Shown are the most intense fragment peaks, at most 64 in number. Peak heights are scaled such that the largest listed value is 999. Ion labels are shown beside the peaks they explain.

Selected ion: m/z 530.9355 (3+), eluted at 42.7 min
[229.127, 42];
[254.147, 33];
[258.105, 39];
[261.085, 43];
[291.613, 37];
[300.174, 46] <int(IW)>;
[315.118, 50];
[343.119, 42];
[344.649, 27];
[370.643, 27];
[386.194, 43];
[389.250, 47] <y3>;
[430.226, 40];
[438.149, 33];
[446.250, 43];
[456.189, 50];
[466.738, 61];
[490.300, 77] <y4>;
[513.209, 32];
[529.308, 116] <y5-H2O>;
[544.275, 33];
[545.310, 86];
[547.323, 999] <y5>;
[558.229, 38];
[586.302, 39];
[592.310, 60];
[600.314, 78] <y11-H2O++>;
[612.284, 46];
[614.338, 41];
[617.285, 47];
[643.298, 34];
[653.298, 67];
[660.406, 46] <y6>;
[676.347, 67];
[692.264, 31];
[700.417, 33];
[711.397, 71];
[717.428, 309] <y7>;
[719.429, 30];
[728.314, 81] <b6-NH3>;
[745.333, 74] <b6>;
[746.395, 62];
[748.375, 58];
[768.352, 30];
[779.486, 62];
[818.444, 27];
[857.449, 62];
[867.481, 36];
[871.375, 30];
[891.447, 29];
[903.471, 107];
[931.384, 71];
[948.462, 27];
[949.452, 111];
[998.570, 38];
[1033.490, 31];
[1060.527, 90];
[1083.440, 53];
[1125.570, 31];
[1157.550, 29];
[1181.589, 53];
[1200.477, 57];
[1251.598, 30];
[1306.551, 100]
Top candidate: EMIWQGEGIGTLTR
Assignment confidence: 0.65
Not ruled out: EMIWQGEGLGTLTR (confidence 0.25)
I/L variants: identical fragment masses.

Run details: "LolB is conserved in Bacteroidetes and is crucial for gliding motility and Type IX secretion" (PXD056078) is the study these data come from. Sampled organism(s): Flavobacterium johnsoniae. Digestion protease: trypsin. Instrument for these spectra: timsTOF Pro.